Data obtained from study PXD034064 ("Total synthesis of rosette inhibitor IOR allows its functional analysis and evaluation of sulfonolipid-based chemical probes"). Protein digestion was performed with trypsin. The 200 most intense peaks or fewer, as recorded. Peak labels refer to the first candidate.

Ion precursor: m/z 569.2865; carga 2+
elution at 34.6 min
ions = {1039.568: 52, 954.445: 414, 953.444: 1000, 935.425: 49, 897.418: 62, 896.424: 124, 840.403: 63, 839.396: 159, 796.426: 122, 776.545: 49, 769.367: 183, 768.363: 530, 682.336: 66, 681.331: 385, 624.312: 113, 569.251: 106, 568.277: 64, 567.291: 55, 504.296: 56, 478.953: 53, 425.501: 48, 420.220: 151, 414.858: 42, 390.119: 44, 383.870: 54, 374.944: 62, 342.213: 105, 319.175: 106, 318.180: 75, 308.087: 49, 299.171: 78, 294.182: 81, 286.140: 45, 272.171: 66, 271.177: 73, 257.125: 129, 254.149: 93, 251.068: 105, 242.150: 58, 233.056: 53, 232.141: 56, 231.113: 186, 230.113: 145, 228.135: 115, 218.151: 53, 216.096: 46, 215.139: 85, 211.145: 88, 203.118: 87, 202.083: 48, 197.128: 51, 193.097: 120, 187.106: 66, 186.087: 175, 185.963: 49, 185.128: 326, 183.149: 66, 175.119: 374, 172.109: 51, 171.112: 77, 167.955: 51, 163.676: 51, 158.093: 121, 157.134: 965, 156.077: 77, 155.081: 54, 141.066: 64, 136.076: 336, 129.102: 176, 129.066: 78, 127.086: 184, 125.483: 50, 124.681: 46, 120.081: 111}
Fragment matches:
Imm-F: 120.08
internal GA: 129.07
a2: 157.13
y1-NH3: 158.09
internal LG: 171.11
y1: 175.12
b2: 185.13
internal GGA: 186.09
internal SGG: 202.08
internal GAS: 216.10
internal LGG: 228.14
y2: 232.14
b3: 242.15
a4: 271.18
b4: 299.17
y3: 319.18
y4: 420.22
y5: 567.29
y6: 624.31
y7: 681.33
y7 isotope: 682.34
y8: 768.36
y8 isotope: 769.37
y9: 839.40
y9 isotope: 840.40
y10: 896.42
y11-H2O: 935.43
y11: 953.44
y11 isotope: 954.45
Proposed peptide: ALGGASGGFTSGR (99%)
Modifications: none | Elemental formula: C47H76N16O17 | Theoretical neutral mass: 1136.5574 Da | Mass error: +0.9 ppm | Explained intensity: 62% | Bonds covered: 11 of 12 | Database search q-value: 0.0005 | Precursor neutral mass: 1136.558 Da